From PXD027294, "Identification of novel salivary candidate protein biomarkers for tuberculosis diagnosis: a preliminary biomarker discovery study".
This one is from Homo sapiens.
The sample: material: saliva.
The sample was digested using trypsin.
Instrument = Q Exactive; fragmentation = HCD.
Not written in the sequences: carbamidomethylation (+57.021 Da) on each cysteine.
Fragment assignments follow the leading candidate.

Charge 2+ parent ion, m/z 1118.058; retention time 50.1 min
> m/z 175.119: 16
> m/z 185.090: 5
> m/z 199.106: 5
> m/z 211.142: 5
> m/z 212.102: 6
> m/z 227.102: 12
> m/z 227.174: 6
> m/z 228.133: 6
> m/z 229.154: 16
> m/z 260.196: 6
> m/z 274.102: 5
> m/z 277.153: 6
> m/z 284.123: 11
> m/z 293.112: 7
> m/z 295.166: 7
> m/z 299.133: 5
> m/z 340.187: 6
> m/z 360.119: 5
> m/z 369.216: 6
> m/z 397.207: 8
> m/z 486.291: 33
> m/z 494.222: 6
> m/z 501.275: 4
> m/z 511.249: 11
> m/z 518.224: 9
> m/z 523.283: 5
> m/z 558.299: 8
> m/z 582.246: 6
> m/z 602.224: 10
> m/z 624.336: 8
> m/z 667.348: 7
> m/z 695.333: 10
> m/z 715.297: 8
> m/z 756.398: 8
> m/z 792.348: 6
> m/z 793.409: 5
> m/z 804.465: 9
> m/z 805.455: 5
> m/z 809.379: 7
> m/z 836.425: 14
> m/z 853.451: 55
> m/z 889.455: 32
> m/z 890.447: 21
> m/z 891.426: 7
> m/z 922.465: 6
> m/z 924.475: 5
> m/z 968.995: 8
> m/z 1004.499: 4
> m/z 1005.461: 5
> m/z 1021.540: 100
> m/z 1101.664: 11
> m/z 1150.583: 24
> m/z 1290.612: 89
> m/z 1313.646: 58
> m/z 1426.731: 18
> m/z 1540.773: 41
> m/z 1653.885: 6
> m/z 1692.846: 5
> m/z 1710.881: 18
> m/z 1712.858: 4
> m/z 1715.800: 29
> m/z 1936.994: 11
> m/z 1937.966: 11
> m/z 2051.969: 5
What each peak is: y1 +R = 175.12; y4 +PTQ = 501.28; y5 +G = 558.30; y7 +PT = 756.40; y8 +P = 853.45; y10 +PA = 1021.54; y11 +E = 1150.58; y12 +Y = 1313.65; y13 +I = 1426.73; y14 +N = 1540.77; y16 +GI = 1710.88; y18 +PE = 1936.99; y18²⁺ = 969.00; b2 +SP = 185.09; b3 +N = 299.13; b6 +PEG = 582.25; b7 +I = 695.33; b8 +N = 809.38; b9 +I = 922.47; y8-NH3 = 836.43; y16-H2O = 1692.85; b8-NH3 = 792.35; internal PT = 199.11; internal PN = 212.10; internal PE = 227.10; internal IN = 228.13; internal IY = 277.15; internal PEG = 284.12; internal YE = 293.11; internal PEGI = 397.21; internal PEGIN = 511.25; internal PEGINI = 624.34
Candidate sequences:
1. SPNPEGINIYEPAPPTGPTQR, firm, 99%
PTMs: none
Bonds covered: 14 of 20
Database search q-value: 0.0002
From protein: F-box only protein 50 (NCCRP1, Q6ZVX7)
Location: 108-128
Stretches of unproven order: S1-P2, P4-E5, P12-A13, P15-T16, P18-Q20